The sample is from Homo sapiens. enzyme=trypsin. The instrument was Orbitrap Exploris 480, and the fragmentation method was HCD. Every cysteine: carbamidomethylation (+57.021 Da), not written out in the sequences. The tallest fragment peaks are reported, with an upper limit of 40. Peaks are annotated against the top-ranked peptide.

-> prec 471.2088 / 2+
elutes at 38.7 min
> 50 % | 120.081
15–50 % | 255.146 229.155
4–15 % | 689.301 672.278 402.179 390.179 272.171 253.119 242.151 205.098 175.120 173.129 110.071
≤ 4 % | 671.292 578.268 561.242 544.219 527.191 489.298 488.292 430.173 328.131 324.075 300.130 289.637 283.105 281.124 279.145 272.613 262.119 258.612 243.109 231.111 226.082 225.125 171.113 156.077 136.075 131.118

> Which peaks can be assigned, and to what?
253.12 is y(2), 205.10 is b(2), 262.12 is b(3), 390.18 is b(4), 561.24 is b(6), 689.30 is b(7), 430.17 is b(5)-NH3, 544.22 is b(6)-NH3, 671.29 is b(7)-H2O, 672.28 is b(7)-NH3, 243.11 is internal-NQ, 300.13 is internal-QGN, 120.08 is Imm-F

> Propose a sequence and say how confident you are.
1. FGGQGNQFS - confident

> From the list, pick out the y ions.
y2.

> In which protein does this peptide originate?
Filaggrin-2 (FLG2, Q5D862), residues 303 to 311.

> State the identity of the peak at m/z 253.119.
The peak at m/z 253.119 is y(2): the last 2 residues (FS), charge 1+.

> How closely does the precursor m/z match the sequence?
The error is -0.9 ppm relative to the theoretical m/z of 471.2092.